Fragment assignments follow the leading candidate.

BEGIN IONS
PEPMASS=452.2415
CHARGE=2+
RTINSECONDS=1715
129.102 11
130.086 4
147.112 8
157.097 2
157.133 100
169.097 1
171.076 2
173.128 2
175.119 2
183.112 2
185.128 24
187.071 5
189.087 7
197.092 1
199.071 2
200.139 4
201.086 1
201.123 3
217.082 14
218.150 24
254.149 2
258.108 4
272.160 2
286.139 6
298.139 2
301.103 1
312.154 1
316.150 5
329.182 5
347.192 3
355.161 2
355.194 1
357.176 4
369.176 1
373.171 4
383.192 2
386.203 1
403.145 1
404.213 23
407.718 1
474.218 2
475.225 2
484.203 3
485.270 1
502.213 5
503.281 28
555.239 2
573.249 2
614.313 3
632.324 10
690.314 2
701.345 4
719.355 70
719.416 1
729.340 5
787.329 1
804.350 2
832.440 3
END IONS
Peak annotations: 129.102 -> y1-H2O, 130.086 -> y1-NH3, 147.112 -> y1, 157.097 -> VG internal, 157.133 -> a2, 185.128 -> b2, 187.071 -> GE internal, 189.087 -> SE-CO internal, 199.071 -> SE-H2O internal, 200.139 -> y2-H2O, 201.086 -> EA internal, 201.123 -> y2-NH3, 217.082 -> SE internal, 218.150 -> y2, 254.149 -> b3-H2O, 258.108 -> GEA internal, 272.160 -> b3, 286.139 -> EVG internal, 298.139 -> SEV-H2O internal, 316.150 -> SEV internal, 329.182 -> y3-H2O, 347.192 -> y3, 357.176 -> VGEA internal, 373.171 -> SEVG internal, 383.192 -> b4-H2O, 386.203 -> y4-H2O, 404.213 -> y4, 407.718 -> y8-H2O++, 485.270 -> y5-H2O, 503.281 -> y5, 614.313 -> y6-H2O, 632.324 -> y6, 701.345 -> y7-H2O, 719.355 -> y7, 832.440 -> y8
Interpretation: ALSEVGEAK
Posterior probability: 0.99
PTMs: none
Precursor error: -2.7 ppm
Bonds covered: 8 of 8

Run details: The sample was prepared from Marchantia polymorpha. Digest: trypsin. Fragmentation by HCD; spectra measured on Orbitrap Exploris 480.